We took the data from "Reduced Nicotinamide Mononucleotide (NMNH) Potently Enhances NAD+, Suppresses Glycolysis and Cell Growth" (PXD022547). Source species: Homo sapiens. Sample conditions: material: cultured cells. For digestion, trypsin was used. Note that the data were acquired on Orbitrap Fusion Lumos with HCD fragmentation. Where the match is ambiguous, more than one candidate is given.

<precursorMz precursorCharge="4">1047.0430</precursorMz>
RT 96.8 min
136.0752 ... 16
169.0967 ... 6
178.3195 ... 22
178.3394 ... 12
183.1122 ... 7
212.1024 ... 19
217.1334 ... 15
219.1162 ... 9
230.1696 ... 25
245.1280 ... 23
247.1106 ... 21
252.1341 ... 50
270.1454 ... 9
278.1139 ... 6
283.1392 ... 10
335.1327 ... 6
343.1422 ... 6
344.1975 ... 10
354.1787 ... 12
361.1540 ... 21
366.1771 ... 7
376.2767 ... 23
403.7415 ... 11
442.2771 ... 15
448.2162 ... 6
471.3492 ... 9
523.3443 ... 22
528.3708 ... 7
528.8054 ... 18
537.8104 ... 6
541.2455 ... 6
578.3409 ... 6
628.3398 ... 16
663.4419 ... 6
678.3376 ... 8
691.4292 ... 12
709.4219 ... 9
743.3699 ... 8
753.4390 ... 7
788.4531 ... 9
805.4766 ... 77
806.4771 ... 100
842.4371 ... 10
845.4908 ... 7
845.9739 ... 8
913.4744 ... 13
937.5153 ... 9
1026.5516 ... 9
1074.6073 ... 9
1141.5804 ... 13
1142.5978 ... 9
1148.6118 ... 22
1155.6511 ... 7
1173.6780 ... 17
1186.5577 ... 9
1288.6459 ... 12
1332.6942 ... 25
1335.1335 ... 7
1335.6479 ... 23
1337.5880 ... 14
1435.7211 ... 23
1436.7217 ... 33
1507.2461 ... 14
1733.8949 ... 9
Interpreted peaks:
376.2767: y1 +K[TMT6plex]
523.3443: y2 +F
709.4219: y3 +W
806.4771: y4 +P
403.7415: y4++
937.5153: y5 +M
1148.6118: y7 +PN
1332.6942: y9 +PS
1186.5577: y18++
1335.1335: y21++ +PIS
471.3492: b2 +K[TMT6plex]I
528.3708: b3 +G
691.4292: b4 +Y
805.4766: b5 +N
1074.6073: b8 +PAT
537.8104: b8++
1173.6780: b9 +V
788.4531: b5-NH3
528.8054: b8-H2O++
578.3409: b9-H2O++
663.4419: a4
169.0967: internal-PA
212.1024: internal-NP
217.1334: internal-PF-CO
245.1280: internal-PF
252.1341: internal-PAT-H2O
270.1454: internal-PAT
278.1139: internal-YN
283.1392: internal-NPA
335.1327: internal-GYN
343.1422: internal-PNM
344.1975: internal-VPF
448.2162: internal-IGYN
678.3376: internal-PISGWH
136.0752: imm. Y
230.1696: intact tag
Assignment: K[TMT6plex]IGYNPATVPFVPISGWHGDNMLEPSPNMPWFK[TMT6plex]
Estimated probability: 0.85
Not ruled out: something else (0.15)
Precursor mass error: +0.2 ppm | Backbone bonds with an ion: 15 of 32 | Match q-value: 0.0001 | From protein: Elongation factor 1-alpha 2 (EEF1A2, Q05639) | Taxon: Homo sapiens | Neutral mass: 4184.143 Da | Order taken from the database: K1-I2, P6-T8, P10-V12, P13-S15, G16-E24, P25-S26, P27-N28